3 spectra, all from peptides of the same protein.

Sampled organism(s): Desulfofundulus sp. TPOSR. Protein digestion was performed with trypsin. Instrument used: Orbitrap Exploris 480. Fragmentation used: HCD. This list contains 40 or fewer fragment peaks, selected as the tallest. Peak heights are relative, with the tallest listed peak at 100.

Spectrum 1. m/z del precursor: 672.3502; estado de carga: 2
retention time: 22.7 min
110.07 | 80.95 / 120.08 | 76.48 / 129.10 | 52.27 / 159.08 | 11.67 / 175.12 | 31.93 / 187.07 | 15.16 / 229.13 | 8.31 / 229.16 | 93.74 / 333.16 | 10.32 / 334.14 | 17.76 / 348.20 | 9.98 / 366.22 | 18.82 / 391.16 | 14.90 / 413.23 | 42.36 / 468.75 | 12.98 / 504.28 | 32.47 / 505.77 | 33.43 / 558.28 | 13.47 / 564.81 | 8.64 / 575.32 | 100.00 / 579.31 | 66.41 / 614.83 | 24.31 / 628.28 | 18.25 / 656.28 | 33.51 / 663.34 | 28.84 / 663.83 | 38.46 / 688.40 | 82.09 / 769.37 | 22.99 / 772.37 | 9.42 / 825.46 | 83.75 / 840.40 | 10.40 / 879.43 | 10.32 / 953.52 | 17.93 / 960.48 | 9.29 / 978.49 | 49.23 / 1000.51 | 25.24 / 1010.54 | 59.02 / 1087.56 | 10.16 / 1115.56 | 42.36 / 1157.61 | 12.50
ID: DAFGQHIASIER
How sure: highly likely, 90%
Peak assignments:
y5	575.32
y7	825.46
y6	688.40
imm. H	110.07
imm. F	120.08
y10(2+)	579.31
y9	1010.54
y7(2+)	413.23
precursor-NH3(2+)	663.83
b6	656.28
y9(2+)	505.77
y4	504.28
y1	175.12
precursor-H2O(2+)	663.34
y11(2+)	614.83
b7	769.37
y8	953.52
b3	334.14
b2	187.07
b4	391.16
y8-NH3(2+)	468.75
y10	1157.61
a2	159.08
b8	840.40

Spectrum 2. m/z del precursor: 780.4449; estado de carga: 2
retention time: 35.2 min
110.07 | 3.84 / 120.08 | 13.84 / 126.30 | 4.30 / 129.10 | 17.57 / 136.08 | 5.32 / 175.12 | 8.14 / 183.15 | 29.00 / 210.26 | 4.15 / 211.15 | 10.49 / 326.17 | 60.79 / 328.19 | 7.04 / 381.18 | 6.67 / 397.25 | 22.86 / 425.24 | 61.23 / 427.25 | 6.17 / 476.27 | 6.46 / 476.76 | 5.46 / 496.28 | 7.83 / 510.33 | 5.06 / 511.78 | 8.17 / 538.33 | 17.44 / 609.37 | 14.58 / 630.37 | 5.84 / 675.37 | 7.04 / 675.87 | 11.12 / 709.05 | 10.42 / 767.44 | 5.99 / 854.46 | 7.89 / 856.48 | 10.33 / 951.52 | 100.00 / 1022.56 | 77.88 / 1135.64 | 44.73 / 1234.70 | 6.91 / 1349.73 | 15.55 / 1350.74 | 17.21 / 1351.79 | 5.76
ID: PIDVIAPSHGVIWR
How sure: almost certain, 99%
Peak assignments:
y8	951.52
y9	1022.56
b4	425.24
b3	326.17
y10	1135.64
a2	183.15
b5	538.33
y12 iso1	1350.74
y12	1349.73
b6	609.37
y12(2+) iso1	675.87
b2	211.15
y9(2+)	511.78
y1	175.12
y7	854.46
y12(2+)	675.37
int IDV	328.19
y11	1234.70
y8(2+)	476.27
y6	767.44
y5	630.37
a5	510.33
imm. H	110.07

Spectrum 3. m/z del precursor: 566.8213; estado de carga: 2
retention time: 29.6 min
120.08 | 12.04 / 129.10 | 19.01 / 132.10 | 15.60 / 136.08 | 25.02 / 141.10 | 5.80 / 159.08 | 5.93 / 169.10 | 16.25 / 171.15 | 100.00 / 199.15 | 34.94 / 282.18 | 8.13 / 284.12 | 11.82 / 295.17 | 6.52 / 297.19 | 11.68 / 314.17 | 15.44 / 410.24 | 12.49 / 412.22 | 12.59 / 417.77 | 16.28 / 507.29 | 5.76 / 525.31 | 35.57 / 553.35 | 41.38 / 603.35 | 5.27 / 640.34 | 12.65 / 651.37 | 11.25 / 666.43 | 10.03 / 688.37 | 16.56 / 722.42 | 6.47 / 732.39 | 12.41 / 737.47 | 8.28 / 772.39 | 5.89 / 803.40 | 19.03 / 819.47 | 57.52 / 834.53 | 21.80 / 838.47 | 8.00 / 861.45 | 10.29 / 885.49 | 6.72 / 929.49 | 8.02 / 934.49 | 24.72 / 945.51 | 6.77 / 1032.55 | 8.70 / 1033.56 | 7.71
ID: VVDPAKIDYL
How sure: almost certain, 99%
Peak assignments:
a2	171.15
y7	819.47
int PAKID	525.31
b2	199.15
imm. Y	136.08
y8	934.49
int PAKIDY	688.37
int PA	169.10
y1	132.10
b3	314.17
int DPAK	412.22
y7(2+)	410.24
int DPA	284.12
int PAK	297.19
y5	651.37
b8	838.47
y9	1033.56
y2	295.17
y6	722.42
int PA-CO	141.10

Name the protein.
Flavorubredoxin (SAMN02745219_01640, A0A1M6G5M6, Desulfofundulus thermosubterraneus).

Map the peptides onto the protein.
VVDPAKIDYL (65-74), DAFGQHIASIER (163-174), PIDVIAPSHGVIWR (214-227).

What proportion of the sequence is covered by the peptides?
covered=36; length=390 residues; coverage=9%